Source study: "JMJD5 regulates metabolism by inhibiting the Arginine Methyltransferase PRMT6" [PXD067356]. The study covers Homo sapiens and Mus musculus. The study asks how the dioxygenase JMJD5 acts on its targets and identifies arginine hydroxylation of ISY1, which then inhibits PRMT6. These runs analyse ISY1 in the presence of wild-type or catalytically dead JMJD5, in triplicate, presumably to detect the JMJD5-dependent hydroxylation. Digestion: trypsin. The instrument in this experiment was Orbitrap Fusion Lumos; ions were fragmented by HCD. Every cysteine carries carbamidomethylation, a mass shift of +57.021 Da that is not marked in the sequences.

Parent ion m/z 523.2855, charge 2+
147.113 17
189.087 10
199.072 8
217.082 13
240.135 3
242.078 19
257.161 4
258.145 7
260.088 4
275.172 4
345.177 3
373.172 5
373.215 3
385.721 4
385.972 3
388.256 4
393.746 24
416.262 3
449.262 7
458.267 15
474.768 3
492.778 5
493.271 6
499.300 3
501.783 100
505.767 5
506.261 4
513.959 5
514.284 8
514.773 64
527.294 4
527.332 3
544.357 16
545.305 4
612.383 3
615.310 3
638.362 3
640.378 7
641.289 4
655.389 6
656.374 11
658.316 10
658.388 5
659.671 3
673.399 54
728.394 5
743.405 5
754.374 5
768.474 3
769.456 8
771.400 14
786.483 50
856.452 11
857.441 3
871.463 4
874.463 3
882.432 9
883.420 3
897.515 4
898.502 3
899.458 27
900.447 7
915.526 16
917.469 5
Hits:
* [Carbamyl]-SEIERLQK, 90%
Modified residues: carbamylation on the N-terminus
Chemical formula: C43H76N14O16
Cleavages seen: 7 of 7
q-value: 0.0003
Precursor neutral mass: 1044.556 Da
Order taken from the database: none
Peak assignments: 147.113 is y1; 242.078 is b2-H2O; 257.161 is y2-H2O; 258.145 is y2-NH3; 260.088 is b2; 275.172 is y2; 345.177 is a3; 373.172 is b3; 388.256 is y3; 393.746 is y6 2+; 449.262 is y7-H2O 2+; 458.267 is y7 2+; 514.284 is precursor-H2O 2+; 514.773 is precursor-NH3 2+; 527.294 is int. ERLQ; 527.332 is y4-NH3; 544.357 is y4; 641.289 is b5-NH3; 655.389 is y5-H2O; 656.374 is y5-NH3; 658.316 is b5; 673.399 is y5; 743.405 is a6; 754.374 is b6-NH3; 768.474 is y6-H2O; 769.456 is y6-NH3; 771.400 is b6; 786.483 is y6; 871.463 is a7; 882.432 is b7-NH3; 897.515 is y7-H2O; 898.502 is y7-NH3; 899.458 is b7; 915.526 is y7